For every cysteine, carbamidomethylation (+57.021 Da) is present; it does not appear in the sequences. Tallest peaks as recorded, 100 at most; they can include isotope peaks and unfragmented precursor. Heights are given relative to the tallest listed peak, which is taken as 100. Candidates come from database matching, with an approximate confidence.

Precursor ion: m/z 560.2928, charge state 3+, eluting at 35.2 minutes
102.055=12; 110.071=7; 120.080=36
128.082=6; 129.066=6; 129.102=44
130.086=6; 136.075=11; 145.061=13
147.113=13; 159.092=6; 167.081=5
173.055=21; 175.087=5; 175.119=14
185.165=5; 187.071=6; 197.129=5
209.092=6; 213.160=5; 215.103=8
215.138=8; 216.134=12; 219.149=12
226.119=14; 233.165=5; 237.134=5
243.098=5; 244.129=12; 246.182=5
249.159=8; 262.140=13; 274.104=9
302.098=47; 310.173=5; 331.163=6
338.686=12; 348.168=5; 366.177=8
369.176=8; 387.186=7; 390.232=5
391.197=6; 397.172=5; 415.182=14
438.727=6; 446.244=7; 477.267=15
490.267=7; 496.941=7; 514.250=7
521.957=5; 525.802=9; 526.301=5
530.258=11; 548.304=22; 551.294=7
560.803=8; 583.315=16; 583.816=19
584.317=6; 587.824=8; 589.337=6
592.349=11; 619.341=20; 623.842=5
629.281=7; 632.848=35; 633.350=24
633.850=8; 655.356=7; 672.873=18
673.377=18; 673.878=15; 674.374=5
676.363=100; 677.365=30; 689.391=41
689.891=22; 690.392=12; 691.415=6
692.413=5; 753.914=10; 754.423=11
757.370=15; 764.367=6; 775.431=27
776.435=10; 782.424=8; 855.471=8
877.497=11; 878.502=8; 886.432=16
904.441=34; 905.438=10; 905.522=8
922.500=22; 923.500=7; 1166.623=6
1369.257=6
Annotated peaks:
y1 +K 147.113
y2 +D 262.140
y3 +K 390.232
y4 +S 477.267
y5 +A 548.304
y6 +A 619.341
y6²⁺ 310.173
y7 +G 676.363
y7²⁺ 338.686
y8 +V 775.431
y9 +F 922.500
y10²⁺ +K 525.802
y11²⁺ +D 583.315
y12²⁺ +V 632.848
y13²⁺ +L 689.391
y14²⁺ +E 753.914
y15²⁺ +G 782.424
b2 +N[Deamidated]G 173.055
b3 +E 302.098
b4 +L 415.182
b5 +V 514.250
b6 +D 629.281
b7 +K 757.370
b8 +F 904.441
y1-H2O 129.102
y1-NH3 130.086
y2-H2O 244.129
y12-H2O²⁺ 623.842
b4-H2O 397.172
b8-H2O 886.432
a2 145.061
a3 274.104
a4 387.186
int(GA) 129.066
int(LV-CO) 185.165
int(GE) 187.071
int(LV) 213.160
int(VD) 215.103
int(SK) 216.134
int(SKD) 331.163
int(DKF) 391.197
int(VDKF) 490.267
E immonium 102.055
F immonium 120.080
y10²⁺ isotope 526.301
y11²⁺ isotope 583.816
y11²⁺ 2nd isotope 584.317
y12²⁺ isotope 633.350
y12²⁺ 2nd isotope 633.850
y7 isotope 677.365
y13²⁺ isotope 689.891
y13²⁺ 2nd isotope 690.392
y8 isotope 776.435
b8 isotope 905.438
y9 isotope 923.500
Assignment: N[Deamidated]GELVDKFVGAASKDK
Confidence: 99%
Mods: deamidation on N1; Precursor error: -0.5 ppm; Matched intensity: 71%; Backbone bonds with an ion: 15 of 15; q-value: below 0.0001; Protein match: Thioredoxin (trxA, A0A0H5B082); Organism: Prevotella intermedia; Observed mass: 1677.857 Da; Order not fixed by the main ion series: none

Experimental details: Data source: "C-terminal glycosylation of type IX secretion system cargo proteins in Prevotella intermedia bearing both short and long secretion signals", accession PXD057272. Sample: Prevotella intermedia ATCC 25611 = DSM 20706. Proteolysis: trypsin. The experiment used Orbitrap Fusion Lumos as its mass spectrometer.